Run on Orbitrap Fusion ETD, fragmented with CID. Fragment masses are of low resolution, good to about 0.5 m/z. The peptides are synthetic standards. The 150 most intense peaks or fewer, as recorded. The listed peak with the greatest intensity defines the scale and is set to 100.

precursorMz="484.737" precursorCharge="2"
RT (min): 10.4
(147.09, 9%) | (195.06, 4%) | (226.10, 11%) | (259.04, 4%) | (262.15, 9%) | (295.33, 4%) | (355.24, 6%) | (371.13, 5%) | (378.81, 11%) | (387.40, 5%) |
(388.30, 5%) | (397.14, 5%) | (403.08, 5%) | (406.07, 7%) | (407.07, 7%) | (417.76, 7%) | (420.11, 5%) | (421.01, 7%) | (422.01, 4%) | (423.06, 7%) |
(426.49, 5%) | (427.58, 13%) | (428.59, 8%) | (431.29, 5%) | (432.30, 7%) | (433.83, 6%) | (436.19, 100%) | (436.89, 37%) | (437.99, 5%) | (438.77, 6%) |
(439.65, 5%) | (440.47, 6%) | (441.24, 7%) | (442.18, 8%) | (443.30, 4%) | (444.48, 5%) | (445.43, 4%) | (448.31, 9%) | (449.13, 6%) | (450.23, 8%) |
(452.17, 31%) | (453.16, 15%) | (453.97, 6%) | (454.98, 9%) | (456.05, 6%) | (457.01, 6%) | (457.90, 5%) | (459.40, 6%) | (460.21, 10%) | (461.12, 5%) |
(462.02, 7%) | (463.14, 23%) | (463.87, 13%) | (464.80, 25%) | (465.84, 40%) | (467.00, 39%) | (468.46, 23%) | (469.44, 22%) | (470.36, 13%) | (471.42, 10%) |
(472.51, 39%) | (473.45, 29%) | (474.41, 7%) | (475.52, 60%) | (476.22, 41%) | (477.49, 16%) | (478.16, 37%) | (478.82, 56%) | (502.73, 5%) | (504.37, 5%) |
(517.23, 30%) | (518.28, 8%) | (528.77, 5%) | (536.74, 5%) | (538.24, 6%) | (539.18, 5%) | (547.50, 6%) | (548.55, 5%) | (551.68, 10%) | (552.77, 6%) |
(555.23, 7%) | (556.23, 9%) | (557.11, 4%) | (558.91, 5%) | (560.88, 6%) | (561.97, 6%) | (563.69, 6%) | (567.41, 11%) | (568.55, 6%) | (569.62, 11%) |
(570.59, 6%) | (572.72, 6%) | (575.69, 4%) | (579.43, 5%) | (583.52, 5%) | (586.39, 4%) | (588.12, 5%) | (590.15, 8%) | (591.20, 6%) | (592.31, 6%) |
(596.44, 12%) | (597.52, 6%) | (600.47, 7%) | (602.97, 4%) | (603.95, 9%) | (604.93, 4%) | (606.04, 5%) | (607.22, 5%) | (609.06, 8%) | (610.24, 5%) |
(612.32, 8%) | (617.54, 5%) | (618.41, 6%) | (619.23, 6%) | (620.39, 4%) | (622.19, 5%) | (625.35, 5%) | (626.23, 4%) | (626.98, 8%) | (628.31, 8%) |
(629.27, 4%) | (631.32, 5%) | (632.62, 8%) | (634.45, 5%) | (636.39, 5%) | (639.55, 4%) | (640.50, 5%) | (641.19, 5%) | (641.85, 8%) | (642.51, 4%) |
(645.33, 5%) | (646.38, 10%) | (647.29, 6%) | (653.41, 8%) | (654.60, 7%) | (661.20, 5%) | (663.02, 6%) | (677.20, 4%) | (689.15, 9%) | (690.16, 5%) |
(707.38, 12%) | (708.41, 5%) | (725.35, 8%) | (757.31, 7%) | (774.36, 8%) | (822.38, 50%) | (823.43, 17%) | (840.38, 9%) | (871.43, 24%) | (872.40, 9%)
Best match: PPQEPSADK
Match confidence: confident
Formula: C41H65N11O16 | Calculated mass: 967.4611 Da | Explained intensity: 25% | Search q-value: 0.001 | Precursor neutral mass: 967.459 Da | Specificity: one end was not made by the enzyme
Peak labels: y_1 +K at 147.09; y_2 +D at 262.15; y_5 +PSA at 517.23; y_6 +E at 646.38; y_7 +Q at 774.36; y_8 +P at 871.43; y_8++ at 436.19; b_2 +PP at 195.06; b_4 +QE at 452.17; b_6 +PS at 636.39; b_7 +A at 707.38; b_8 +D at 822.38; y_6-H2O at 628.31; parent-H2O++ at 475.52; y_5 13C at 518.28; b_7 13C at 708.41; b_8 13C at 823.43; y_8 13C at 872.40